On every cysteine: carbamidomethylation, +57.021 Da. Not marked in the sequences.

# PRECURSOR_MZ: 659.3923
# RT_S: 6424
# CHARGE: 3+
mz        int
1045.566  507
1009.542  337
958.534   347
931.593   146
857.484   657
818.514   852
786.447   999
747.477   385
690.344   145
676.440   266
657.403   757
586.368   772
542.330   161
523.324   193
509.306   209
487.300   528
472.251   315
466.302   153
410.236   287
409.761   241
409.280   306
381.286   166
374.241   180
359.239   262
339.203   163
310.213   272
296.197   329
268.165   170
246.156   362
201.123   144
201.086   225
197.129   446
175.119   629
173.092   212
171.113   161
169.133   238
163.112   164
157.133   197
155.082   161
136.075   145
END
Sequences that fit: {"VPVIPGIAALSTAEAVQLAR": 0.98}
Error: +4.3 ppm | Share of listed intensity explained: 83% | Cleavages seen: 16 of 19 | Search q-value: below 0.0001 | Observed mass: 1975.155 Da
Annotation: y(7) (786.447) | b(9) (818.514) | y(5) (586.368) | y(6) (657.403) | y(8) (857.484) | y(1) (175.119) | y(4) (487.300) | y(10) (1045.566) | b(2) (197.129) | b(8) (747.477) | y(2) (246.156) | y(9) (958.534) | b(3) (296.197) | b(4) (409.280) | int(PGIAA) (410.236) | int(PVI) (310.213) | b(7) (676.440) | y(3) (359.239) | a(2) (169.133) | int(AE) (201.086) | int(TA) (173.092) | int(PGIAAL) (523.324) | int(IPG) (268.165) | a(4) (381.286) | int(PGIA) (339.203) | int(PG) (155.082) | int(GI) (171.113) | b(10) (931.593) | int(LS) (201.123)

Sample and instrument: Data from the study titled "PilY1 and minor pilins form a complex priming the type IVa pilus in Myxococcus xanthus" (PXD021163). The sample originates from Myxococcus xanthus DK 1622. Cells lysed in 2% SLS at 95 °C, reduced (TCEP), alkylated (iodoacetamide), acetone precipitated, trypsin digested, C18 desalted; nanoLC C18 120 min gradient on Q Exactive Plus, data-dependent MS/MS, label-free quantification (iBAQ). Protein digestion was performed with trypsin.